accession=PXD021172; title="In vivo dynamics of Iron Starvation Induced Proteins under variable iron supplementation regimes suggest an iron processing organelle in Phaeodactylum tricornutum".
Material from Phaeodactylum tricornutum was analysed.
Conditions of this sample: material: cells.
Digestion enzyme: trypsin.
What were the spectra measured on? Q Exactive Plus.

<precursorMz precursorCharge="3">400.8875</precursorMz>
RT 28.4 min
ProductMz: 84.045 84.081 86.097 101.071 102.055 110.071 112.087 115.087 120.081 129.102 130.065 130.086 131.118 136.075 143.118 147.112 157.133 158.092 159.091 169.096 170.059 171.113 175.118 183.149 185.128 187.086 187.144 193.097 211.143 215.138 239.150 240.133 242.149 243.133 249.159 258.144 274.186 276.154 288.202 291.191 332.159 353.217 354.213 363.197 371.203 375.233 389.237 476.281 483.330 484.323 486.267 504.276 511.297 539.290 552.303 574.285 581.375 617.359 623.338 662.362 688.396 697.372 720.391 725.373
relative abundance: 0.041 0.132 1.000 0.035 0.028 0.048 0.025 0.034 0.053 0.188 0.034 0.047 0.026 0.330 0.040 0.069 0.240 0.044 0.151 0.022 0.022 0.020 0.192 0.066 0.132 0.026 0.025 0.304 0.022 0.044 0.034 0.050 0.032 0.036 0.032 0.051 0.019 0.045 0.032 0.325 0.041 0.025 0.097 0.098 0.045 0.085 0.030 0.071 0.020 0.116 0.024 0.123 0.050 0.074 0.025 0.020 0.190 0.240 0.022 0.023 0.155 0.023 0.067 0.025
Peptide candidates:
* VRDPAWLTSR	99%
Error: -0.4 ppm
Share of listed intensity explained: 33%
Bond coverage: 5 of 9
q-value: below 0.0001
Protein match: TGS domain-containing protein (PTTT1_LOCUS45066, A0A8J9X7U3)
Species: Phaeodactylum tricornutum
Order not shown by the fragments: V1-D3, P4-A5, T8-S9
Annotation: 175.118 y1 | 363.197 y3 | 476.281 y4 | 662.362 y5 | 371.203 b3 | 539.290 b5 | 725.373 b6 | 158.092 y1-NH3 | 239.150 b2-NH3 | 120.081 b2-NH3^2 | 511.297 a5 | 697.372 a6 | 86.097 immonium L/I | 112.087 immonium R-NH3 | 159.091 immonium W
Probable co-eluting peptide: LQKLPAYIEK, 3+, precursor 401.58. Ions: 147.112 y1 | 242.149 b2 | 276.154 y2 | 389.237 y3 | 483.330 b4 | 552.303 y4 | 623.338 y5 | 720.391 y6